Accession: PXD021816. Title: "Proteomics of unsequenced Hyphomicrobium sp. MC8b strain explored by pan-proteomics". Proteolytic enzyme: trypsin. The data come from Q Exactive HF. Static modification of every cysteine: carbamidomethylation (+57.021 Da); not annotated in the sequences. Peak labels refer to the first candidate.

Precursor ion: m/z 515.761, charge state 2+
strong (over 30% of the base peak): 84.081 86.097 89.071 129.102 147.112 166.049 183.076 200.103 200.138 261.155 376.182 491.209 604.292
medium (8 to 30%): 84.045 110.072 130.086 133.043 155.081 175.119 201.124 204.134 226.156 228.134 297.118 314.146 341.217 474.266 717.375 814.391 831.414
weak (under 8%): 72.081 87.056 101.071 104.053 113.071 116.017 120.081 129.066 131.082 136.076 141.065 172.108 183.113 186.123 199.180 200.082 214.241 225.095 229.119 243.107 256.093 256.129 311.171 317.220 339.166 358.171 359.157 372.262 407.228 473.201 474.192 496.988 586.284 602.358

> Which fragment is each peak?
147.11: y1
204.13: y2
261.16: y3
376.18: y4
491.21: y5
604.29: y6
717.38: y7
831.41: y8
200.10: b2
314.15: b3
129.10: y1-H2O
130.09: y1-NH3
186.12: y2-H2O
358.17: y4-H2O
359.16: y4-NH3
473.20: y5-H2O
586.28: y6-H2O
814.39: y8-NH3
183.08: b2-NH3
297.12: b3-NH3
172.11: a2
200.14: int(NL-CO)
201.12: int(LD-CO)
228.13: int(NL)
229.12: int(LD)
243.11: int(QN)
341.22: int(NLL)
84.05: imm. Q-NH3
84.08: imm. K-NH3
86.10: imm. L/I
87.06: imm. N
101.07: imm. Q

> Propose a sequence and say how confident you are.
- AQNLLDDGGK (99%)

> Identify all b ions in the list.
b2 and b3.

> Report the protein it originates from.
Glucose sorbosone dehydrogenase (HYPDE_32883, N0B407, Hyphomicrobium denitrificans), residues 207 to 216.

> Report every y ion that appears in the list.
y1, y2, y3, y4, y5, y6, y7 and y8.